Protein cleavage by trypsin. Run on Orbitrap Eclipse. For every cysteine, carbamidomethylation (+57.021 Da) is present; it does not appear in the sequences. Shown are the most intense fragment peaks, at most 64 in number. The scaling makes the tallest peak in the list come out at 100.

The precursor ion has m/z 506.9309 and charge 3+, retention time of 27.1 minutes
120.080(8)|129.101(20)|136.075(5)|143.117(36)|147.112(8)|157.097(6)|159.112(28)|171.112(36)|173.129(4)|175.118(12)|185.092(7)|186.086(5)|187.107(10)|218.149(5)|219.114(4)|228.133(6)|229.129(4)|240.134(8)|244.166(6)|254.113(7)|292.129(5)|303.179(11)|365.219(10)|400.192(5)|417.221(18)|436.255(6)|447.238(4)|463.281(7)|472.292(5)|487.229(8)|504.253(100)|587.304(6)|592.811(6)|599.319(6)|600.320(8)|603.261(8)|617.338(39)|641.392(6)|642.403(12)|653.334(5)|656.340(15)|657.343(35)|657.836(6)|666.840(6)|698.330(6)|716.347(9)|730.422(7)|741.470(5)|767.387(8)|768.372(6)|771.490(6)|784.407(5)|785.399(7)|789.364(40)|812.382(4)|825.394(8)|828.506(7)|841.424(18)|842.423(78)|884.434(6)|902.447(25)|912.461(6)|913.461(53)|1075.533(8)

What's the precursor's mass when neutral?
Mass (neutral) 1517.771 Da, computed as (m/z − 1.00728) × 3.

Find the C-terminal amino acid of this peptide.
R, that is, arginine.

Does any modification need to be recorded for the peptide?
No modifications to list.

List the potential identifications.
SVEKSEELLSNGAR
Assignment confidence: confident

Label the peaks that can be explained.
159.112 is a2 | 175.118 is y1 | 187.107 is b2 | 229.129 is y2-NH3 | 303.179 is y3 | 400.192 is y4-NH3 | 417.221 is y4 | 487.229 is y5-NH3 | 504.253 is y5 | 617.338 is y6 | 657.836 is y12-H2O²⁺ | 666.840 is y12²⁺ | 730.422 is y7 | 789.364 is b7 | 884.434 is b8-H2O | 902.447 is b8 | 1075.533 is y10

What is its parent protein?
Uncharacterized protein (TGME49_268830, S8F0X4), residues 127 to 140.

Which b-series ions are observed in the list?
b2, b7 and b8.

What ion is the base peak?
Ion: y5. m/z: 504.253. Corresponds to the last 5 residues (SNGAR), charge 1+.

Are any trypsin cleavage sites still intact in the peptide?
1 missed: after K4.